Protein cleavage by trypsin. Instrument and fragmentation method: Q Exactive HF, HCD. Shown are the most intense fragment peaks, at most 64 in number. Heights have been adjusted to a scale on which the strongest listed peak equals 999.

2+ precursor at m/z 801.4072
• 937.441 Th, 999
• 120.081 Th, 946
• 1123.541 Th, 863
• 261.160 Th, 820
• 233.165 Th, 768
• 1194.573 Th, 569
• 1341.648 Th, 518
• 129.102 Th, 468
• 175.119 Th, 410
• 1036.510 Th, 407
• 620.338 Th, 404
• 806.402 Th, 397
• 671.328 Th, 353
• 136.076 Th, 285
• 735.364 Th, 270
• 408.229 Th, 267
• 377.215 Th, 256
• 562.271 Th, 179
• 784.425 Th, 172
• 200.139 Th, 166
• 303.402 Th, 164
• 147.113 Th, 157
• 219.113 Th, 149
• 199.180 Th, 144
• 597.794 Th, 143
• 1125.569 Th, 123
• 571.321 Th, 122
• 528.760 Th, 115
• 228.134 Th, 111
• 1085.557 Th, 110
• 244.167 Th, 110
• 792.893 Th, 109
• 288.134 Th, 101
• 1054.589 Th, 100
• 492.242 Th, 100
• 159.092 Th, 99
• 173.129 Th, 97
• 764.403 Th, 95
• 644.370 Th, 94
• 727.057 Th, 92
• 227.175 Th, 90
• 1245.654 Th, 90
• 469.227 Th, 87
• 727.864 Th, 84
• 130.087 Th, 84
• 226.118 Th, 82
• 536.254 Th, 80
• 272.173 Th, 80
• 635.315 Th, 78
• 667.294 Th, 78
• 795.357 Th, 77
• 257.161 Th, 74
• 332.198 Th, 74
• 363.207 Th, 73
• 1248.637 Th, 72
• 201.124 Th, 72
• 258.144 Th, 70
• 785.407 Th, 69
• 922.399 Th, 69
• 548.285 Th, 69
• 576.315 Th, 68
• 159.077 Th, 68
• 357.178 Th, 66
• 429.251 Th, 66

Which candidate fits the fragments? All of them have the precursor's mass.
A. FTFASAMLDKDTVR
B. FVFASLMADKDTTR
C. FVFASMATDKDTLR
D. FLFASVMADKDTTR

Answer: D, FLFASVMADKDTTR. Matched b and y ions per candidate: 2 for A, 9 for B, 2 for C and 18 for D.

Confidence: high, 99%
Assigned peaks:
937.441,y8
120.081,immonium F
1123.541,y10
261.160,b2
233.165,a2
1194.573,y11
1341.648,y12
175.119,y1
1036.510,y9
620.338,y5
806.402,y7
671.328,y12(2+)
735.364,y6
408.229,b3
377.215,y3
562.271,y10(2+)
219.113,internal FA
597.794,y11(2+)
792.893,p-17(2+)
492.242,y4
469.227,y8(2+)
727.864,y13(2+)
332.198,internal LFA
258.144,internal ASV
548.285,b5-18
159.077,internal AS